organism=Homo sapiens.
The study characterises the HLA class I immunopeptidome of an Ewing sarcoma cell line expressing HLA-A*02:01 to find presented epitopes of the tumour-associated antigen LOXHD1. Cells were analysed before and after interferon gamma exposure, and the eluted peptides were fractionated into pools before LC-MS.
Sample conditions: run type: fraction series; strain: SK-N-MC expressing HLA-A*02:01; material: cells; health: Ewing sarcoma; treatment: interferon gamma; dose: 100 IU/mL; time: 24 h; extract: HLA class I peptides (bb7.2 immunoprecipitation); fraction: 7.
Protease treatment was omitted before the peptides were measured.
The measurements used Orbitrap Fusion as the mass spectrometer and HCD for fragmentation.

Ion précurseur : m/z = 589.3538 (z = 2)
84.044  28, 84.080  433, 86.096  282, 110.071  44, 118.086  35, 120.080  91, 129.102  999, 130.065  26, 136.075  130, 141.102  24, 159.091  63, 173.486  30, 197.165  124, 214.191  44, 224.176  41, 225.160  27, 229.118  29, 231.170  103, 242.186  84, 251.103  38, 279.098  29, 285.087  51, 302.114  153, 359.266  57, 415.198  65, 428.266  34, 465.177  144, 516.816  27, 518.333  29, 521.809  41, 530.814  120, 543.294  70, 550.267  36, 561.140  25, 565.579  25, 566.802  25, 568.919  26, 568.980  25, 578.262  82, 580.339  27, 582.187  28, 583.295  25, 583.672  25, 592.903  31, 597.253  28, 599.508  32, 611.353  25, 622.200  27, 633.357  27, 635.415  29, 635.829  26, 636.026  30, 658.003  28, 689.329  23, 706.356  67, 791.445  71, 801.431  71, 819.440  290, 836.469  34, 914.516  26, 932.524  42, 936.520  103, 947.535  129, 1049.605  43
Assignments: 118.086: y1 +V; 231.170: y2 +L; 359.266: y3 +K; 635.415: y5 +YL; 936.520: y7 +WD; 1049.605: y8 +I; 242.186: b2 +KI; 428.266: b3 +W; 543.294: b4 +D; 706.356: b5 +Y; 819.440: b6 +L; 947.535: b7 +K; 530.814: b8^2 +L; 224.176: b2-18; 225.160: b2-17; 689.329: b5-17; 801.431: b6-18; 521.809: b8-18^2; 214.191: a2; 791.445: a6; 415.198: IWD internal; 465.177: WDY internal; 518.333: YLKL internal; 578.262: IWDY internal; 84.080: imm(K-17); 86.096: imm(L/I); 136.075: imm(Y); 159.091: imm(W)
Likeliest peptide: KIWDYLKLV, 99%
Mods: none | Molecular formula: C59H92N12O13 | Calculated monoisotopic mass: 1176.6907 Da | Matched intensity: 54% | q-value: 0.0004 | Protein match: Developmentally-regulated GTP-binding protein 1 (DRG1, Q9Y295) | Precursor neutral mass: 1176.693 Da | Order not shown by the fragments: none